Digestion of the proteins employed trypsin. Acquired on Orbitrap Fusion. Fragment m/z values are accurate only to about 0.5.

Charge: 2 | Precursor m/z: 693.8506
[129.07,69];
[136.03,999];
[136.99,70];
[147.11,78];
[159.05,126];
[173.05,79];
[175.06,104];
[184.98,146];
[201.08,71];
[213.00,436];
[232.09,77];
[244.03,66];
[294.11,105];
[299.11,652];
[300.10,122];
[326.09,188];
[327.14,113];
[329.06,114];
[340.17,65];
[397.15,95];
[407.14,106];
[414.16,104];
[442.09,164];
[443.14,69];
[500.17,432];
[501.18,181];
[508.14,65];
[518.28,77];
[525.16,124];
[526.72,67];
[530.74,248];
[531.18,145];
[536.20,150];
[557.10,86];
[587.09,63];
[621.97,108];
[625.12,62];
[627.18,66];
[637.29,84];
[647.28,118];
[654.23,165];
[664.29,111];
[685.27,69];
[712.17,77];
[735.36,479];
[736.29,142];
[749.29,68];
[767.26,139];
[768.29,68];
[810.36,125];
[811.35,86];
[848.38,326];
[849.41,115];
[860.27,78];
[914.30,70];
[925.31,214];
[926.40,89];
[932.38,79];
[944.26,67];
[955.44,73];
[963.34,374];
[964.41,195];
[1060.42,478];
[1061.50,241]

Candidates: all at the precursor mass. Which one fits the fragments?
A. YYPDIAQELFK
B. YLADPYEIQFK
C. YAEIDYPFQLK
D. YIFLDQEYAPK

Answer: A (YYPDIAQELFK). Matched b and y ions: 11 for A, 4 for B, 1 for C and 4 for D.

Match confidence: firm, 99%
Annotation: 129.07 [y1-H2O], 147.11 [y1], 294.11 [y2], 299.11 [a2], 407.14 [y3], 518.28 [y4-H2O], 530.74 [y9^2], 536.20 [y4], 647.28 [y5-NH3], 664.29 [y5], 735.36 [y6], 736.29 [y6 13C], 848.38 [y7], 849.41 [y7 13C], 963.34 [y8], 964.41 [y8 13C], 1060.42 [y9], 1061.50 [y9 13C]